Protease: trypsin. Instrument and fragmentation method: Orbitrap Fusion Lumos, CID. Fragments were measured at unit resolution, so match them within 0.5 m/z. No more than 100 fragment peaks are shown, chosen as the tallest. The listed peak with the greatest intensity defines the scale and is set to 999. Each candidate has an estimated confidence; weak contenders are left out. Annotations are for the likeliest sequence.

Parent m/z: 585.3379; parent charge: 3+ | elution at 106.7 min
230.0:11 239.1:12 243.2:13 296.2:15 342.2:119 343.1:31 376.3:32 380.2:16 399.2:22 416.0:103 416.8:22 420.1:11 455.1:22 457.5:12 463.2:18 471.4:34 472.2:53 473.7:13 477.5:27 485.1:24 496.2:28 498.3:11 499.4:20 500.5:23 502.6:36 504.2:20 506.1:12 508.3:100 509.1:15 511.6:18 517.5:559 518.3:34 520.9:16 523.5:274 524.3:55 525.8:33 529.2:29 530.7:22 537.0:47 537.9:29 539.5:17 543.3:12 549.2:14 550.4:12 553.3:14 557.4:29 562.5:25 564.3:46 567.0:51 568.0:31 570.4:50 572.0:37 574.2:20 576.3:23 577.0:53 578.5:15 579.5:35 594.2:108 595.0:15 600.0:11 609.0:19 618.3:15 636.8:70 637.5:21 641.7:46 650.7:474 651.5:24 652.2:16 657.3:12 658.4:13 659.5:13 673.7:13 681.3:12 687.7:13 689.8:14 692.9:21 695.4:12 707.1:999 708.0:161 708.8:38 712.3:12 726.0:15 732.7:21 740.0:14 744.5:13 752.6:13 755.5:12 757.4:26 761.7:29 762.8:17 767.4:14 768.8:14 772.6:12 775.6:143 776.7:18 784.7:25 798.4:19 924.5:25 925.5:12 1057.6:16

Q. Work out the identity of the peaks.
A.
y2: 342.2
y3: 455.1
y7: 924.5
b3²⁺: 416.0
b5²⁺: 537.0
b6²⁺: 594.2
b7²⁺: 650.7
b8²⁺: 707.1
b9²⁺: 775.6
b9³⁺: 517.5
y7 13C: 925.5

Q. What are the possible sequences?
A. [TMT6plex]-K[TMT6plex]QDIENILHW 0.98

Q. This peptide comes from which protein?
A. Cytoplasmic aconitate hydratase (ACO1, P21399), residues 57 to 66.

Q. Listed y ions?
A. y2, y3 and y7.